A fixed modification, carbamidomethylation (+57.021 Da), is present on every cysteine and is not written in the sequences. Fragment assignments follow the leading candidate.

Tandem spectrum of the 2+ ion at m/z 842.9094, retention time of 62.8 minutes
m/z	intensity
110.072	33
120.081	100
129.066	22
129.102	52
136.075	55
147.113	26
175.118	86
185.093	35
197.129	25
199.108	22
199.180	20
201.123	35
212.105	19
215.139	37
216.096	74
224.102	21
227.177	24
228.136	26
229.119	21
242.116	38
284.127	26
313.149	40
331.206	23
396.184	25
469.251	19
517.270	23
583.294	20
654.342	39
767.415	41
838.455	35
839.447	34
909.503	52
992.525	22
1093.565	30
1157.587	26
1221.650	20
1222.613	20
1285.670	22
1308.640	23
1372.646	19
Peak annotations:
- y1, 175.118
- y3, 469.251
- y4, 583.294
- y5, 654.342
- y6, 767.415
- y7, 838.455
- y8, 909.503
- y10, 1157.587
- y13, 1372.646
- b2, 216.096
- b3, 313.149
- y9-CH4SO, 992.525
- int(GA), 129.066
- F immonium, 120.081
Interpretation: TNPSGATM(ox)AALANFFR, probability 99%
Mods: oxidation on M8; Molecular formula: C73H113N21O23S; Calculated mass: 1683.8039 Da; Cleavages seen: 10 of 15; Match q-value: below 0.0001; Taxon: Mycobacterium tuberculosis; Observed mass: 1683.804 Da

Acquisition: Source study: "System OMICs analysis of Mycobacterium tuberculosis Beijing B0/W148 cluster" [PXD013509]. Sample: Mycobacterium tuberculosis. Recorded for this sample: material: cells; medium: Middlebrook 7H9 with OADC; extract: whole-cell lysate, in-gel trypsin digest. Digest: trypsin. Instrument used: Q Exactive.